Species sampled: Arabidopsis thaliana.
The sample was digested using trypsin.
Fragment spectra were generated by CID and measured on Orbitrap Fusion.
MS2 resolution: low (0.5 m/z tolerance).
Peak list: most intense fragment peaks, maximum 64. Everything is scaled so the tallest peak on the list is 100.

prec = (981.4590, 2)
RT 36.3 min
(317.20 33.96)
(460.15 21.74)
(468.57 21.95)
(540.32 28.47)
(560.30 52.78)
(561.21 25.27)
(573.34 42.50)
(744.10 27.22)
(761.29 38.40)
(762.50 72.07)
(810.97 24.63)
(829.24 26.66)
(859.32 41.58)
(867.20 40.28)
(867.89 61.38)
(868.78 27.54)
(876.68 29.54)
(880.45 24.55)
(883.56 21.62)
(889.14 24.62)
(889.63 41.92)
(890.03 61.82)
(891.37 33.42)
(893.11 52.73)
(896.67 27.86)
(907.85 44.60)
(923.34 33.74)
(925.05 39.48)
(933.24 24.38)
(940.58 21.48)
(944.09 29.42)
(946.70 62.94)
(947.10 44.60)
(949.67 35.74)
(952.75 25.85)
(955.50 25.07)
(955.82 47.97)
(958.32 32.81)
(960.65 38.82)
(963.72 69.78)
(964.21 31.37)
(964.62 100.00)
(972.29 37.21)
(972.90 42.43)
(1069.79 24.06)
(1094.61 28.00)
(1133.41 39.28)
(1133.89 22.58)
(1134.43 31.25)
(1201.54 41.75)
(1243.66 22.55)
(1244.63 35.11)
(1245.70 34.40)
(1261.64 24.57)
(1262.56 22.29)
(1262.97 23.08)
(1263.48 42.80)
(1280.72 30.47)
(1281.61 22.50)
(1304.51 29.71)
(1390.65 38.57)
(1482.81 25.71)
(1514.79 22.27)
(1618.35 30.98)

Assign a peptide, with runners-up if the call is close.
SQEDLKQEQDSIEDAAR (confidence 99%)

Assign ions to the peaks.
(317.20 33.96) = y3 or a3
(460.15 21.74) = b4
(468.57 21.95) = unassigned
(540.32 28.47) = unassigned
(560.30 52.78) = unassigned
(561.21 25.27) = unassigned
(573.34 42.50) = b5
(744.10 27.22) = unassigned
(761.29 38.40) = y7
(762.50 72.07) = unassigned
(810.97 24.63) = unassigned
(829.24 26.66) = b7
(859.32 41.58) = unassigned
(867.20 40.28) = unassigned
(867.89 61.38) = unassigned
(868.78 27.54) = unassigned
(876.68 29.54) = unassigned
(880.45 24.55) = unassigned
(883.56 21.62) = unassigned
(889.14 24.62) = unassigned
(889.63 41.92) = unassigned
(890.03 61.82) = unassigned
(891.37 33.42) = unassigned
(893.11 52.73) = unassigned
(896.67 27.86) = unassigned
(907.85 44.60) = unassigned
(923.34 33.74) = unassigned
(925.05 39.48) = unassigned
(933.24 24.38) = unassigned
(940.58 21.48) = b8-H2O
(944.09 29.42) = unassigned
(946.70 62.94) = unassigned
(947.10 44.60) = unassigned
(949.67 35.74) = unassigned
(952.75 25.85) = unassigned
(955.50 25.07) = unassigned
(955.82 47.97) = unassigned
(958.32 32.81) = b8
(960.65 38.82) = unassigned
(963.72 69.78) = unassigned
(964.21 31.37) = unassigned
(964.62 100.00) = unassigned
(972.29 37.21) = p-H2O²⁺
(972.90 42.43) = unassigned
(1069.79 24.06) = unassigned
(1094.61 28.00) = unassigned
(1133.41 39.28) = y10
(1133.89 22.58) = unassigned
(1134.43 31.25) = unassigned
(1201.54 41.75) = b10
(1243.66 22.55) = y11-H2O
(1244.63 35.11) = unassigned
(1245.70 34.40) = unassigned
(1261.64 24.57) = y11
(1262.56 22.29) = y11 isotope
(1262.97 23.08) = unassigned
(1263.48 42.80) = unassigned
(1280.72 30.47) = unassigned
(1281.61 22.50) = unassigned
(1304.51 29.71) = unassigned
(1390.65 38.57) = unassigned
(1482.81 25.71) = unassigned
(1514.79 22.27) = unassigned
(1618.35 30.98) = unassigned